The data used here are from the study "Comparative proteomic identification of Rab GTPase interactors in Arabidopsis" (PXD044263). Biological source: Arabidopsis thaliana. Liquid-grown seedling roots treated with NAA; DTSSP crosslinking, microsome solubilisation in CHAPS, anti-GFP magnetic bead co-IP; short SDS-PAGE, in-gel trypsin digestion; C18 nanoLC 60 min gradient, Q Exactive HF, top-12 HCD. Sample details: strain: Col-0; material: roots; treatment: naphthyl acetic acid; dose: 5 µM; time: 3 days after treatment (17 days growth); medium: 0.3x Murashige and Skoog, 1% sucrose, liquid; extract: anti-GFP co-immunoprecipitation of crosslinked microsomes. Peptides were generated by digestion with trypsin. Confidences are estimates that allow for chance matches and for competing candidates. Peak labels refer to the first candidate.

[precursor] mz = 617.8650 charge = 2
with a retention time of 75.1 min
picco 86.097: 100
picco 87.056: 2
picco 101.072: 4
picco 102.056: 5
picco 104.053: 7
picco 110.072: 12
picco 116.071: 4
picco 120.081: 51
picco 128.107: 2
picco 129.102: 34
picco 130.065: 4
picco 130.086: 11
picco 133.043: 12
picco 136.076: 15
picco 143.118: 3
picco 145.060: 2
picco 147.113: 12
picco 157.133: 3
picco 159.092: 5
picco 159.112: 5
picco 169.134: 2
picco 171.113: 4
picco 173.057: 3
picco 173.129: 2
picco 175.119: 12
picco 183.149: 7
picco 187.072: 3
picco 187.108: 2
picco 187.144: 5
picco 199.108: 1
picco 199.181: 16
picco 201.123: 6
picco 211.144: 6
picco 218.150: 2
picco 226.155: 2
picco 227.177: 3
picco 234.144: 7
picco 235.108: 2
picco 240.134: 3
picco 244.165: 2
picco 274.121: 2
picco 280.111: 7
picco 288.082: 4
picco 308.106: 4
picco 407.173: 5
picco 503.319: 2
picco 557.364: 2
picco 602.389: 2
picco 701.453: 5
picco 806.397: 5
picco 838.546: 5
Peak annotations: 147.113 y1 +K | 218.150 y2 +A | 503.319 y5 +TAI | 602.389 y6 +V | 701.453 y7 +V | 227.177 b2 +LL | 129.102 y1-H2O | 130.086 y1-NH3 | 201.123 y2-NH3 | 199.181 a2 | 274.121 LC(cam) internal | 280.111 C(cam)F-CO internal | 308.106 C(cam)F internal | 407.173 C(cam)FV internal | 86.097 Imm-L/I | 120.081 Imm-F | 133.043 Imm-C(cam)
Best candidate: LLC(cam)FVVTAIAK 99%
Mods: carbamidomethylation on C3
Theoretical neutral mass: 1233.7155 Da
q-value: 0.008
Measured neutral mass: 1233.715 Da
Order not fixed by the main ion series: C3-F4, T7-I9